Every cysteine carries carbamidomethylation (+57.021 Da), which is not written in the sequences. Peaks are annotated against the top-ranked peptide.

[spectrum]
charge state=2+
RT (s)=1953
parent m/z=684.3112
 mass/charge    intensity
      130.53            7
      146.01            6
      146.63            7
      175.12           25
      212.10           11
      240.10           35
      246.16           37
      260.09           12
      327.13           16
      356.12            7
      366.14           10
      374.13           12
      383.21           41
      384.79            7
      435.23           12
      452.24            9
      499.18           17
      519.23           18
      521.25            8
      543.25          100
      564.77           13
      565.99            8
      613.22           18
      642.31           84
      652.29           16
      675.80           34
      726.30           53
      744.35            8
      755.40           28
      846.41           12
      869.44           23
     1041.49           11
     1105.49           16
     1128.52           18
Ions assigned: y1 +R at 175.12 | y2 +A at 246.16 | y3 +H at 383.21 | y4 +C at 543.25 | y5 +V at 642.31 | y6 +L at 755.40 | y7 +N at 869.44 | y7^2 at 435.23 | y9 +GD at 1041.49 | y9^2 at 521.25 | y10 +S at 1128.52 | y10^2 at 564.77 | b2 +[-17.0265]-QQ at 240.10 | b3 +S at 327.13 | b5 +GD at 499.18 | b6 +N at 613.22 | b7 +L at 726.30 | b4-18 at 366.14 | a2 at 212.10 | parent-17^2 at 675.80 | int(SGD) at 260.09 | int(SGDN) at 374.13
Matches:
#1 [-17.0265]-QQSGDNLVCHAR: near certain
Modified residues: cyclisation to pyroglutamate on the N-terminus; Molecular formula: C54H86N20O20S; Mass error: +2.2 ppm; Intensity explained: 83%; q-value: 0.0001; From protein: Cytokine receptor-like factor 1 (Crlf1, Q9JM58); Location: 111-122; Species: Mus musculus; Order taken from the database: Q1-Q2, G4-D5

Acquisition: Sample organism: Mus musculus. The proteins had been digested by trypsin. Fragmentation by HCD; spectra measured on Q Exactive.